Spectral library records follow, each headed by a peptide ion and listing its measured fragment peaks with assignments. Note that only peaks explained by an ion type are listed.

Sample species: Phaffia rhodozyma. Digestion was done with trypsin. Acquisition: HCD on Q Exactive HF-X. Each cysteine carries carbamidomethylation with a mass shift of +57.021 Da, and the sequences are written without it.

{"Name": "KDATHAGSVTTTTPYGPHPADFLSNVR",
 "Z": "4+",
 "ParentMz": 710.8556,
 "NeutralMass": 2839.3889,
 "masses": [110.072, 120.081, 175.119, 185.092, 203.103, 277.139, 292.140, 375.679, 384.685, 425.215, 434.219, 475.737, 484.743, 509.769, 523.931, 524.265, 526.262, 552.257, 553.270, 576.786, 627.307, 655.334, 735.413, 736.867, 737.364, 768.363, 785.394, 785.895, 827.411, 835.919, 850.440, 867.429, 886.443, 886.942, 936.970, 937.468, 968.477, 987.485, 1018.533, 1309.661, 1569.777],
 "heights": [8, 10, 9, 16, 9, 9, 7, 9, 13, 8, 13, 15, 11, 10, 9, 15, 16, 13, 10, 14, 6, 14, 13, 7, 11, 6, 92, 100, 7, 28, 9, 13, 16, 25, 18, 25, 6, 17, 45, 7, 6],
 "ion": ["immonium H", "immonium F", "y1", "TT-H2O internal", "TT internal", "b5(2+)", "GPH internal", "b8-H2O(2+)", "b8(2+)", "b9-H2O(2+)", "b9(2+)", "b10-H2O(2+)", "b10(2+)", "y9(2+)", "y14(3+)", "y14(3+) M+1", "b11-H2O(2+)", "PYGPH internal", "b5", "b12-H2O(2+)", "b13-H2O(2+)", "y12(2+)", "y6", "y13(2+)", "y13(2+) M+1", "b8", "y14(2+)", "y14(2+) M+1", "y15-NH3(2+)", "y15(2+)", "y7", "b9", "y16(2+)", "y16(2+) M+1", "y17(2+)", "y17(2+) M+1", "b10", "y18(2+)", "y9", "y12", "y14"]}
Match probability: 99%